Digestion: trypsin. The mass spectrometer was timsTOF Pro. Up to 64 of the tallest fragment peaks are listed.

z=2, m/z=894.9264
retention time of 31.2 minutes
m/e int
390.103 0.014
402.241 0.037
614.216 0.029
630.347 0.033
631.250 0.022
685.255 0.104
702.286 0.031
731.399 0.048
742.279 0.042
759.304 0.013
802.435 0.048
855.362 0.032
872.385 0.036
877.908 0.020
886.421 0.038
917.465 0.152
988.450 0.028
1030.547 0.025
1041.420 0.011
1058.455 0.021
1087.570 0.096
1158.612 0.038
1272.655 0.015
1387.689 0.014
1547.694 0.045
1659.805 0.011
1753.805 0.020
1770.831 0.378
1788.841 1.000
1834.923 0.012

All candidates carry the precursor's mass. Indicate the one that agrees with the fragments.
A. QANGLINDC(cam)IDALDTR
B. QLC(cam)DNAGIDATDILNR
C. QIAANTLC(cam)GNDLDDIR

QLC(cam)DNAGIDATDILNR, labeled B. Ion matches (b and y): 0 for A, 16 for B and 1 for C.

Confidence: 0.99
Fragment assignments: 402.241 y3 | 630.347 y5 | 731.399 y6 | 802.435 y7 | 917.465 y8 | 1030.547 y9 | 1087.570 y10 | 1158.612 y11 | 1272.655 y12 | 1387.689 y13 | 1547.694 y14 | 631.250 b5 | 702.286 b6 | 759.304 b7 | 872.385 b8 | 1058.455 b10 | 614.216 b5-NH3 | 685.255 b6-NH3 | 742.279 b7-NH3 | 855.362 b8-NH3 | 1041.420 b10-NH3 | 886.421 precursor-NH3++ | 1788.841 precursor | 390.103 internal C(cam)DN